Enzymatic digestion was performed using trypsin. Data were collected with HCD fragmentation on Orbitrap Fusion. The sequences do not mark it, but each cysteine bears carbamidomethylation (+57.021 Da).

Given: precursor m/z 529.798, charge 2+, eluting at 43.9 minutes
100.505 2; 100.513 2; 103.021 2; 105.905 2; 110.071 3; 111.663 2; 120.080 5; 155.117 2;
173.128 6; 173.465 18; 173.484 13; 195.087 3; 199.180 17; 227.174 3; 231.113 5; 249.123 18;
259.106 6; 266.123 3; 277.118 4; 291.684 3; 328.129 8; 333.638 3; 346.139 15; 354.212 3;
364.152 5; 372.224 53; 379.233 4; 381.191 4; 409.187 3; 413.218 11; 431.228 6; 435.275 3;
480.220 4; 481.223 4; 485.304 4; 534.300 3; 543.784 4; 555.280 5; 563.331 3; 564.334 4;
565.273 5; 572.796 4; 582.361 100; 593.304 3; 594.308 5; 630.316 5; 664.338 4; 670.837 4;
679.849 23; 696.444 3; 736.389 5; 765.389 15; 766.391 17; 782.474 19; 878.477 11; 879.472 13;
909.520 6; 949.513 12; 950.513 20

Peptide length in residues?
Length: 10 residues.

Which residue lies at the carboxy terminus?
Lysine, symbol K.

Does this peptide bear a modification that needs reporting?
No modifications to list.

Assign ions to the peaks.
582.361: y6, 372.224: y4, 782.474: y8, 249.123: a2, 346.139: b3-H2O, 259.106: b2-H2O, 364.152: b3, 120.080: imm(F), 277.118: b2, 485.304: y5, 379.233: PLPA internal, 291.684: y6++, 354.212: y4-H2O

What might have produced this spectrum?
EFSIPLPAGK
ID confidence: 0.99
Likely also present: LIVDGHAITVFNER (3+), giving 227.174: b2, 565.273: y4, 664.338: y5, 765.389: y6, 878.477: y7, 949.513: y8